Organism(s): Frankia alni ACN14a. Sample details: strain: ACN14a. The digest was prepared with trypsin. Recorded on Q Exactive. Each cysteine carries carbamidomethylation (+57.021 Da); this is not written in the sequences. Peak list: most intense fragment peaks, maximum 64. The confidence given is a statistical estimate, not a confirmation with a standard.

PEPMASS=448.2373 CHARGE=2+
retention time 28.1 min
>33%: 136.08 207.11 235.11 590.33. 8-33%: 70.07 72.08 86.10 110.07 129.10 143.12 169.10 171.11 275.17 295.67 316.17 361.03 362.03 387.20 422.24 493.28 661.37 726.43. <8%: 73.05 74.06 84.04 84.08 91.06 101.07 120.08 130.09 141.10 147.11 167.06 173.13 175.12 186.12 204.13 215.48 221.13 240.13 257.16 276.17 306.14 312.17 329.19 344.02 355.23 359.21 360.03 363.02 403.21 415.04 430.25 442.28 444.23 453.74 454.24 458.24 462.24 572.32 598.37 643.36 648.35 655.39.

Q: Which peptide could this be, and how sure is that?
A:
1) AYAPAFAGK (very high, 99%)

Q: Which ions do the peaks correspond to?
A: 70.07 [Imm-P], 84.08 [Imm-K-NH3], 120.08 [Imm-F], 129.10 [y_1-H2O], 130.09 [y_1-NH3], 136.08 [Imm-Y], 141.10 [AP-CO internal], 147.11 [y_1], 169.10 [AP internal], 186.12 [y_2-H2O], 204.13 [y_2], 207.11 [a_2], 235.11 [b_2], 240.13 [APA internal], 257.16 [y_3-H2O], 275.17 [y_3], 295.67 [y_6²⁺], 306.14 [b_3], 316.17 [PAF internal], 387.20 [APAF internal], 422.24 [y_4], 444.23 [PAFAG internal], 493.28 [y_5], 590.33 [y_6], 661.37 [y_7]

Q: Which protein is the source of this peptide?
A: 2-methylcitrate dehydratase 2 (prpD, Q0RFS8), residues 207 to 215.